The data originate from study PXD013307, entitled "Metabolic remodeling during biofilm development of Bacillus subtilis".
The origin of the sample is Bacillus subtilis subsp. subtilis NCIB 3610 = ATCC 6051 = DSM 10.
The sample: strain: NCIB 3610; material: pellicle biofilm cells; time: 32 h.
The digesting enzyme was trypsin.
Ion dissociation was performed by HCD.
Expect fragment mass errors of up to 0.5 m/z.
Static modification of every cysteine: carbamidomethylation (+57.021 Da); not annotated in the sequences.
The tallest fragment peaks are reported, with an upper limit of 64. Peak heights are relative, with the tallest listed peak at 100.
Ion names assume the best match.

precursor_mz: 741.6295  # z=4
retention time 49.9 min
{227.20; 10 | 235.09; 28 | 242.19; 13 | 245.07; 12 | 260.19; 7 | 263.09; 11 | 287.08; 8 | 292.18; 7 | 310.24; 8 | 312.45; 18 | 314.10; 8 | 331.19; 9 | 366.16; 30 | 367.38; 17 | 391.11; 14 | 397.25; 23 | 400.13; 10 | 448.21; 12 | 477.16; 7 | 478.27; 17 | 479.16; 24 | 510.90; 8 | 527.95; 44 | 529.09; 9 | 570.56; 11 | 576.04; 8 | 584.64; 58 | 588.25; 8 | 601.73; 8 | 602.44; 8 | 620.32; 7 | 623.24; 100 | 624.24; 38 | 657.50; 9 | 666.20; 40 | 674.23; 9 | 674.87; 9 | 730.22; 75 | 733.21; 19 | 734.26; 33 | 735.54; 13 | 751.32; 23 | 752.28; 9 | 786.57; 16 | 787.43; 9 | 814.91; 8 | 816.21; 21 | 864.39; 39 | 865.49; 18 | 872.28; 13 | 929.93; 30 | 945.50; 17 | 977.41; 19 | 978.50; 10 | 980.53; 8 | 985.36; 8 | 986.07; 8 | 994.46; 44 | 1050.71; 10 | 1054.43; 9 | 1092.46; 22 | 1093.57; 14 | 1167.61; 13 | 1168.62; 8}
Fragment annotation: y5 at 623.24, b12(2+) at 730.22, b10(2+) at 584.64, b17(2+) at 994.46, b9(2+) at 527.95, b11(2+) at 666.20, y7 at 864.39, y5+i at 624.24, y6-NH3 at 734.26, b16(2+) at 929.93, b3 at 366.16, b4 at 479.16, y3 at 397.25, y6 at 751.32, y8 at 977.41, y7+i at 865.49, b8(2+) at 478.27, b13(2+) at 786.57, b10 at 1167.61, b18(2+) at 1050.71, y8+i at 978.50, y6+i at 752.28, b9 at 1054.43, b10+i at 1168.62, y2 at 310.24, b14(2+) at 814.91, y2-H2O at 292.18
Ranking:
#1 DLHLPNHQVLYQLGNDELLQPESYK: firm
Chemical formula: C133H203N35O42 | Monoisotopic mass: 2962.4825 Da | Bonds covered: 16 of 24 | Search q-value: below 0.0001 | Protein match: Asparagine synthetase [glutamine-hydrolyzing] 2 (asnH, P42113) | Protein positions: 318-342 | Order taken from the database: D1-H3, P5-Q8, N15-D16, P21-E22, Y24-K25